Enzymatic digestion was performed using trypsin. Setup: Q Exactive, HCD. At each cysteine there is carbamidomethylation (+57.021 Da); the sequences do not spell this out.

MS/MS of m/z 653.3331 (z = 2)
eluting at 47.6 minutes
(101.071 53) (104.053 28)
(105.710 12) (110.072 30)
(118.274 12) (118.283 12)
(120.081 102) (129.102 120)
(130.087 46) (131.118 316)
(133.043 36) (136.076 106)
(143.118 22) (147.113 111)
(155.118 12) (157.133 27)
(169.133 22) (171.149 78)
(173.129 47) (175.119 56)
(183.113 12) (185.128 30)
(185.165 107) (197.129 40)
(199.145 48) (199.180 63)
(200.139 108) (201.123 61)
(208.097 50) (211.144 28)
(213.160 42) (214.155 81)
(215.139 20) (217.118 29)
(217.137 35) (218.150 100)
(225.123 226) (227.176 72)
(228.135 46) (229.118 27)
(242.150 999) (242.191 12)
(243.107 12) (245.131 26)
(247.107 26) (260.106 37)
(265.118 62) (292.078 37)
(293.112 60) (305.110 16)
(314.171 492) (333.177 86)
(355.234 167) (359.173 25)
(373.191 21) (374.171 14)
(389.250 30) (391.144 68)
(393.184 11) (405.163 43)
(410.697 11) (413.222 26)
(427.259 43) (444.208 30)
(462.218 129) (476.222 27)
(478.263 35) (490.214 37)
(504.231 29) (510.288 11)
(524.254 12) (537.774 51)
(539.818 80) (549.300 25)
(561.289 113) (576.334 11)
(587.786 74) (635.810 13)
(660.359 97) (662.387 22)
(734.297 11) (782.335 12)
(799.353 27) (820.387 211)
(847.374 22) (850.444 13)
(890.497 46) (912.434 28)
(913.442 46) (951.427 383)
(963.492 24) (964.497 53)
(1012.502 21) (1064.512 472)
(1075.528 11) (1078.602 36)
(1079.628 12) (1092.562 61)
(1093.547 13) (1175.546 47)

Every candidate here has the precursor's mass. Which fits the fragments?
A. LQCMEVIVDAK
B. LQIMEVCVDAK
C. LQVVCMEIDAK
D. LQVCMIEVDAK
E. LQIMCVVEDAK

(E)
b and y ions matched in the spectrum: 5 for A, 10 for B, 5 for C, 6 for D and 13 for E.

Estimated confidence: 99%
Assignments:
- 101.071: Imm-Q
- 104.053: Imm-M
- 129.102: y1-H2O+
- 130.087: y1-NH3+
- 133.043: Imm-C(cam)
- 147.113: y1+
- 171.149: VV-CO internal
- 199.145: VV internal
- 200.139: y2-H2O+
- 201.123: y2-NH3+
- 214.155: a2+
- 217.137: IM-CO internal
- 218.150: y2+
- 225.123: b2-NH3+
- 229.118: VE internal
- 242.150: b2+
- 245.131: IM internal
- 260.106: CV internal
- 292.078: MC internal
- 333.177: y3+
- 355.234: b3+
- 359.173: CVV internal
- 373.191: QIM internal
- 391.144: MCV internal
- 405.163: IMC internal
- 410.697: y7++
- 444.208: y4-H2O+
- 462.218: y4+
- 476.222: y8++
- 490.214: MCVV internal
- 504.231: IMCV internal
- 561.289: y5+
- 587.786: y10-H2O++
- 660.359: y6+
- 820.387: y7+
- 951.427: y8+
- 1064.512: y9+
- 1175.546: y10-NH3+